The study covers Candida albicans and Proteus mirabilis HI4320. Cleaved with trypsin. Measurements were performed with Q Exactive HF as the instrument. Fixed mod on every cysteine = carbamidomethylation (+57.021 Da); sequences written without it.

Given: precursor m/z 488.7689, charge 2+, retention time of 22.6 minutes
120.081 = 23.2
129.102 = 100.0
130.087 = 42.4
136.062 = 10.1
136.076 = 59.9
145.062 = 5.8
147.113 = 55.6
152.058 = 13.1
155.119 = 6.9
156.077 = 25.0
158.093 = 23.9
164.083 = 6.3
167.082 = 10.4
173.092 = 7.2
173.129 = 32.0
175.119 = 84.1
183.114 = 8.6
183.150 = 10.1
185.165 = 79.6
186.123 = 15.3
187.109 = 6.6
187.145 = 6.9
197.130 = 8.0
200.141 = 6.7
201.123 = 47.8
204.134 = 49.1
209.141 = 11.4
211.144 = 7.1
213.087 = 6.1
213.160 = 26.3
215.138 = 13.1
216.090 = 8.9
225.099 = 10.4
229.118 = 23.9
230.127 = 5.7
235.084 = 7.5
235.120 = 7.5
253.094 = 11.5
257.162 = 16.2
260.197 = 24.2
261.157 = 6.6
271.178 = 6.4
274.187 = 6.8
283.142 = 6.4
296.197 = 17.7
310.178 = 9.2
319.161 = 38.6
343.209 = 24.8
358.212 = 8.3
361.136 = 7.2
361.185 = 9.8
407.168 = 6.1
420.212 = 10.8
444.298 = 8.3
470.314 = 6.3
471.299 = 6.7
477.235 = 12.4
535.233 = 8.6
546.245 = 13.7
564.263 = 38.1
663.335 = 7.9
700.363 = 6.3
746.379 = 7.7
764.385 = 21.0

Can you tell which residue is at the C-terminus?
Lysine, i.e. K.

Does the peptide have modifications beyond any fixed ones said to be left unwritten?
Yes. Modification(s): deamidation on N8.

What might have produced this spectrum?
VITVSGTN[Deamidated]GK
Reliability: secure, 99%
Lower-ranked matches: n/a

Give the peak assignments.
y1 = 147.113; y2 = 204.134; y3 = 319.161; y4 = 420.212; y5 = 477.235; y6 = 564.263; y7 = 663.335; y8 = 764.385; b2 = 213.160; y1-H2O = 129.102; y1-NH3 = 130.087; y2-H2O = 186.123; y2-NH3 = 187.109; y6-H2O = 546.245; y8-H2O = 746.379; b3-H2O = 296.197; a2 = 185.165; internal SGTN[Deamidated] = 361.136

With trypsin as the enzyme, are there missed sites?
Count: 0.

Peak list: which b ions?
b2.

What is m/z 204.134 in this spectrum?
At m/z 204.134: y2, corresponding to the last 2 residues (GK), charge 1+.

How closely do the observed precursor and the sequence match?
With a calculated m/z of 488.7691, the error comes to -0.4 ppm.